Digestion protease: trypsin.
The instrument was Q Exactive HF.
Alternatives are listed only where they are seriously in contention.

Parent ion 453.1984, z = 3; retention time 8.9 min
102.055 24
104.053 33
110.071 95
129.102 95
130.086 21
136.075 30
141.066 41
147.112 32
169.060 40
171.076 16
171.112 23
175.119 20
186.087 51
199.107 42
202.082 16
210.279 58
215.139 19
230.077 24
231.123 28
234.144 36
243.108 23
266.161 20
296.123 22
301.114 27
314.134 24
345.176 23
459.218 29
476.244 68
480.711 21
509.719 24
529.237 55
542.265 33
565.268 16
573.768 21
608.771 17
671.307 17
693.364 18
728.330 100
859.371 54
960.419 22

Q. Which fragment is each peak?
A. 147.112 [y1], 542.265 [y5], 671.307 [y6], 728.330 [y7], 859.371 [y8], 960.419 [y9], 480.711 [y9++], 529.237 [y10++], 186.087 [b2], 301.114 [b3], 129.102 [y1-H2O], 130.086 [y1-NH3], 266.161 [y2-H2O], 169.060 [b2-NH3], 171.112 [int PT-CO], 199.107 [int PT], 202.082 [int SN], 230.077 [int ND], 296.123 [int DPT-H2O], 314.134 [int DPT], 102.055 [E immonium], 104.053 [M immonium], 110.071 [H immonium]

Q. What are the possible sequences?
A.
- ANDPTMGEGSNHK (0.99)

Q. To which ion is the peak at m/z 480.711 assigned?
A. m/z 480.711: y9++, the last 9 residues (TMGEGSNHK), charge 2+.